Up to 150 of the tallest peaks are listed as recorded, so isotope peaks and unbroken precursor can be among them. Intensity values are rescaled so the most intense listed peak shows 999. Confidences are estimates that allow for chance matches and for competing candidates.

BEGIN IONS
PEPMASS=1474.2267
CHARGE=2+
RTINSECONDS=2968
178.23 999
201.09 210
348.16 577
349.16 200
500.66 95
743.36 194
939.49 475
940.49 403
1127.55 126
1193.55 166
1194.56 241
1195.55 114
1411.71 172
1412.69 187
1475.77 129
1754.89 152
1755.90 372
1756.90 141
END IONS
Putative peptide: AEFIKPYNDDPFVGNLSTPVSTSSFSK
Estimated probability: 0.90
Close rivals: n/a
Modifications: none | Error: +3.4 ppm | Explained intensity: 61% | Protein match: Photosystem I reaction center subunit XI (psaL, M9PQN2) | Measured neutral mass: 2946.439 Da | Order not fixed by the main ion series: A1-E2, I4-D10, P11-V13, G14-L16, S17-T18, P19-V20, S21-K27
Interpreted peaks: 743.36 -> y7; 939.49 -> y9; 1127.55 -> y11; 1411.71 -> y14; 1754.89 -> y17; 201.09 -> b2; 348.16 -> b3; 1193.55 -> b10; 349.16 -> b3+i; 940.49 -> y9+i; 1194.56 -> b10+i; 1195.55 -> b10+2i

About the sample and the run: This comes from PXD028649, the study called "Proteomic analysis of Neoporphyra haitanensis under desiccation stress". Sampled organism(s): Pyropia haitanensis. Sample conditions: material: thalli; treatment: hydrated (control). Peptides were generated by digestion with trypsin. Peptides were fragmented with HCD and the spectra were recorded on Orbitrap Fusion Lumos.